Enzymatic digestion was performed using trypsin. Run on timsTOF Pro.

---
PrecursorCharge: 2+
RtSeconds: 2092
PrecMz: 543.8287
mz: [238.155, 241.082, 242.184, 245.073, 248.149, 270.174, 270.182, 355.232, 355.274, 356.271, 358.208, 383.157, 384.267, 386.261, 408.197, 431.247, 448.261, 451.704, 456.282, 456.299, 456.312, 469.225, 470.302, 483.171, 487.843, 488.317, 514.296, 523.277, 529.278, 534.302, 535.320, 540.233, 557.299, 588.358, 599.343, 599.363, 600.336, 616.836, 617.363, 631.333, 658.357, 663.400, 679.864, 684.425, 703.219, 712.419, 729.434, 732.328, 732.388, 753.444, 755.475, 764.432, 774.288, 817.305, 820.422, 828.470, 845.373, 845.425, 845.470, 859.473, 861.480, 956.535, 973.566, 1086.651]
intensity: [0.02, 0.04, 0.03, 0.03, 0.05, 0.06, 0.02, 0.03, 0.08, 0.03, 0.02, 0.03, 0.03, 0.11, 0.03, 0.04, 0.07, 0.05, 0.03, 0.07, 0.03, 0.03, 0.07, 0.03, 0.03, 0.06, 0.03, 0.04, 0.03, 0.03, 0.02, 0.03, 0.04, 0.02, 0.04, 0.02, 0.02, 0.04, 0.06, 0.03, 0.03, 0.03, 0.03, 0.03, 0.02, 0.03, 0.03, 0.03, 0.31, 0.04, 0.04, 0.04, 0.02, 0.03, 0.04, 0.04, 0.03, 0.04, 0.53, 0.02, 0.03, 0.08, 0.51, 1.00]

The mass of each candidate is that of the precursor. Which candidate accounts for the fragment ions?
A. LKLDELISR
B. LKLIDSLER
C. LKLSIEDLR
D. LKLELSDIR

(A)

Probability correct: 99%
Fragment assignments:
| m/z | ion |
|---|---|
| 242.184 | b2 |
| 355.274 | b3 |
| 358.208 | y3-NH3 |
| 448.261 | b8-NH3 2+ |
| 470.302 | b4 |
| 488.317 | y4 |
| 535.320 | parent-NH3 2+ |
| 599.343 | b5 |
| 600.336 | y5-NH3 |
| 617.363 | y5 |
| 684.425 | a6 |
| 712.419 | b6 |
| 732.388 | y6 |
| 845.470 | y7 |
| 956.535 | y8-NH3 |
| 973.566 | y8 |
| 1086.651 | parent |